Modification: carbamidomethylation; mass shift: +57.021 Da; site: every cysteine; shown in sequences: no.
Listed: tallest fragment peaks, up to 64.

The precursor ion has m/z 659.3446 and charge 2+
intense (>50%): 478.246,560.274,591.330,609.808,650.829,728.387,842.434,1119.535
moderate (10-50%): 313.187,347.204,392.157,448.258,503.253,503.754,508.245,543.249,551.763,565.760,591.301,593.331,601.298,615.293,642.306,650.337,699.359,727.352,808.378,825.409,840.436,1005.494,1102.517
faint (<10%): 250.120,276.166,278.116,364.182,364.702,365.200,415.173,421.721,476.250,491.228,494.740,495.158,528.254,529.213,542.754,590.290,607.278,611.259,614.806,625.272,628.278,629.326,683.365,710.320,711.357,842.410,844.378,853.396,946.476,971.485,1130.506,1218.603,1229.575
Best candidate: VVNYNHLMATR - near certain
Calculated monoisotopic mass: 1316.6659 Da; Mass error: +6.6 ppm; Matched intensity: 80%; Backbone bonds with an ion: 9 of 10; Neutral mass: 1316.675 Da; Order not shown by the fragments: T10-R11
Annotated peaks:
560.274: y9²⁺
728.387: y6
842.434: y7
609.808: y10²⁺
478.246: y4
591.330: y5
650.829: prec-NH3²⁺
1119.535: y9
313.187: b3
1005.494: y8
601.298: y10-NH3²⁺
727.352: b6
347.204: y3
1102.517: y9-NH3
392.157: int(NYN)
699.359: a6
551.763: y9-NH3²⁺
448.258: a4
825.409: y7-NH3
840.436: b7
650.337: prec-H2O²⁺
503.253: y8²⁺
711.357: y6-NH3
971.485: b8
415.173: int(YNH)
276.166: y2
476.250: b4
590.290: b5
278.116: int(NY)
494.740: y8-NH3²⁺
529.213: int(NYNH)
421.721: y7²⁺
250.120: int(NY-CO)
491.228: int(VNYN)
364.702: y6²⁺
710.320: b6-NH3
1218.603: y10
528.254: int(YNHL)
364.182: b6²⁺

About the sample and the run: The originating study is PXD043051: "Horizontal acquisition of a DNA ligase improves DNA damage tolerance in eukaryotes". The sample comes from Adineta vaga. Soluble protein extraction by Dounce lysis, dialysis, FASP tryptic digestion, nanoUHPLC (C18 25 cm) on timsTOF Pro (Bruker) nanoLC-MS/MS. Experimental condition: material: whole animal soluble protein extract. Digestion: trypsin. Instrument = timsTOF Pro.